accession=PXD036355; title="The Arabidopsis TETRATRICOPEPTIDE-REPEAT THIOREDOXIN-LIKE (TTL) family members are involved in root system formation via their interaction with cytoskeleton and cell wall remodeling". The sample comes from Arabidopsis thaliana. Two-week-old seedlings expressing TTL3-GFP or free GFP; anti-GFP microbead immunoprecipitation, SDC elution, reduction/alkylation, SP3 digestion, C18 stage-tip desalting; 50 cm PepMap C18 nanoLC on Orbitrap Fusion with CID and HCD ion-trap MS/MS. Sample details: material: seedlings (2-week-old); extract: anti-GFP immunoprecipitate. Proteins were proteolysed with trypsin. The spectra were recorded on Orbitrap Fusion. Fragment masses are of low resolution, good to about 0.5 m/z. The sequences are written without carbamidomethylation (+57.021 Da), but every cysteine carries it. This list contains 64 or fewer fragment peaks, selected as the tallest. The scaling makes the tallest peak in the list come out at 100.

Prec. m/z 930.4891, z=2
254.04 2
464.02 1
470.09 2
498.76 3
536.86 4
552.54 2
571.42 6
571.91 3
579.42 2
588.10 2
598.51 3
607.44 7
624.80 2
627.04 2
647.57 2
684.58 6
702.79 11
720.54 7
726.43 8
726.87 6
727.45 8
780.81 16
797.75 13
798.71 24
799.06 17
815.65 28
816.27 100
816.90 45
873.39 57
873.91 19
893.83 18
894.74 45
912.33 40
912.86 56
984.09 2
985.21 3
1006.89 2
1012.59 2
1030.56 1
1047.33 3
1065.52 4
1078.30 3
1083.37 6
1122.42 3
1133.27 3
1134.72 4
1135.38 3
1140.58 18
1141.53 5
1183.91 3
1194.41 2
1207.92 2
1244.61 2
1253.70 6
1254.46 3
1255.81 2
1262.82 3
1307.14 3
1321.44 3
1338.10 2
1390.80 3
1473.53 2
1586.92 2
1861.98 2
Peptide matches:
1) IGDALHIGGGNKEGEHKK - 90%
PTMs: none
Formula: C79H130N26O26
Error: -0.7 ppm
Share of listed intensity explained: 12%
Taxon: Arabidopsis thaliana
Observed mass: 1858.964 Da
Annotation:
598.51: y5+
1140.58: y11+
1253.70: y12+
1390.80: y13+
873.91: y17++
607.44: b6+
720.54: b7+
1262.82: b13+
1065.52: y10-H2O+
1244.61: b13-H2O+
579.42: a6+
1141.53: y11+ isotope